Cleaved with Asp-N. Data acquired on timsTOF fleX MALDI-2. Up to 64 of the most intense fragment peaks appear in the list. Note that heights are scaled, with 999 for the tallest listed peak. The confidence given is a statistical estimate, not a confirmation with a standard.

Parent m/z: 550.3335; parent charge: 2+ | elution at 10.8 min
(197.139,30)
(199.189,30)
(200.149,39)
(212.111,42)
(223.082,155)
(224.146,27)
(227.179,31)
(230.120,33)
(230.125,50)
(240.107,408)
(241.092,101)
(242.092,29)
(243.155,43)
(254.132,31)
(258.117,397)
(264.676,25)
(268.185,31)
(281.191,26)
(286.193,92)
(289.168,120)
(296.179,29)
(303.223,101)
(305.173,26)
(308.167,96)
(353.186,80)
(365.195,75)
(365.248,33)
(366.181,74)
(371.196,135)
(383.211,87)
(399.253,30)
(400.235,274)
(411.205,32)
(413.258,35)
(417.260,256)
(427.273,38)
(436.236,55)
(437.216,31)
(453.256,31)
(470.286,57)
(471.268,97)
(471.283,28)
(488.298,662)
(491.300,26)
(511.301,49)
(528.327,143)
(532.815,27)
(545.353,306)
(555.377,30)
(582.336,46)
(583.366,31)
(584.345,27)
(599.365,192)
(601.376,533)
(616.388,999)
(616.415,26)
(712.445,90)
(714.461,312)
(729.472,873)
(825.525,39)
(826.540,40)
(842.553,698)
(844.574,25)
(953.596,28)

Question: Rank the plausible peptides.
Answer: EQLIAKNRK
Confidence: secure, 99%
Could also be: none found

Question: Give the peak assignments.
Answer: b3-H2O at 353.186 | b3 at 371.196 | y3-NH3 at 400.235 | y3 at 417.260 | int AKNR at 470.286 | y4-NH3 at 528.327 | y4 at 545.353 | y5-NH3 at 599.365 | y5 at 616.388 | y6-NH3 at 712.445 | y6 at 729.472 | y7-NH3 at 825.525 | y7 at 842.553 | y8-NH3 at 953.596

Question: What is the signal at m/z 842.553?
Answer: The ion y7 accounts for m/z 842.553: the last 7 residues (LIAKNRK), charge 1+.